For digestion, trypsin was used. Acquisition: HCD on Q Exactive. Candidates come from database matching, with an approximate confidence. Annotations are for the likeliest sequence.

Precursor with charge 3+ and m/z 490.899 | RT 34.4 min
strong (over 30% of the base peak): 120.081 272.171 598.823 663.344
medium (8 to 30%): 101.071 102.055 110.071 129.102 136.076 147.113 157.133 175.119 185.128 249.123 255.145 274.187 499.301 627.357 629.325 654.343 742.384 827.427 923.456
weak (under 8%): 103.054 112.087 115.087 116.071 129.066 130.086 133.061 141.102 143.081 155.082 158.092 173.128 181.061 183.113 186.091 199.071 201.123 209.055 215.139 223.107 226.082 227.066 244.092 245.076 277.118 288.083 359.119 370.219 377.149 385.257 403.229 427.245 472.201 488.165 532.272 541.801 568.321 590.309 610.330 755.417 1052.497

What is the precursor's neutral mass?
1469.675 Da, the result of (m/z minus 1.00728) times 3.

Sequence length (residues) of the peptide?
Length: 13 residues.

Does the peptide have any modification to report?
Nope.

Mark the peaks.
101.071 (imm. Q); 102.055 (imm. E); 112.087 (imm. R-NH3); 157.133 (a2); 158.092 (y1-NH3); 175.119 (y1); 185.128 (b2); 244.092 (int AGD); 255.145 (y2-NH3); 272.171 (y2); 288.083 (int GDD); 359.119 (int AGDD); 385.257 (y3); 472.201 (b5); 488.165 (int DDEQ); 499.301 (y4); 610.330 (y5-NH3); 627.357 (y5); 742.384 (y6)

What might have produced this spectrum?
IAGDDEQDQNIPR
Confidence in the match: 99%

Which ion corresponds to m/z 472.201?
You are looking at b5 at m/z 472.201, which corresponds to the first 5 residues (IAGDD), charge 1+.

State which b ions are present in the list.
b2 and b5.

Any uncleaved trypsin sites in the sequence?
No missed cleavages.

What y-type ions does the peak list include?
y1, y2, y3, y4, y5 and y6.